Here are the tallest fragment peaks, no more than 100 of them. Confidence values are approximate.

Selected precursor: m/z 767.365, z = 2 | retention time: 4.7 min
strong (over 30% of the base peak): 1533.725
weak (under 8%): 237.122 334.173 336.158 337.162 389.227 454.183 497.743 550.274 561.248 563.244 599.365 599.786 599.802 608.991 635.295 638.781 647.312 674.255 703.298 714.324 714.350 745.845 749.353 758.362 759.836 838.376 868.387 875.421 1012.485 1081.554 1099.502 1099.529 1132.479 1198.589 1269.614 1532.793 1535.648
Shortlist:
1. TYAVSHTQEDLNR 99%
Modified residues: none
Share of listed intensity explained: 75%
Bond coverage: 6 of 12
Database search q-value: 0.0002
Species: Mus musculus
Order taken from the database: T1-Y2, T7-D10, L11-R13
Interpreted peaks:
237.122 a2
336.158 b3
497.743 y8-H2O²⁺
599.802 y10²⁺
758.362 p-H2O²⁺
875.421 y7
1012.485 y8
1099.502 y9
1132.479 b10
1198.589 y10
1269.614 y11
1533.725 p

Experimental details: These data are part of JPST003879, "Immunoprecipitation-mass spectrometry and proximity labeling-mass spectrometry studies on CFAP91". Sample origin: Mus musculus. Sample details: method: nanoLC-MS/MS, timsTOF Pro. Proteins were digested with trypsin.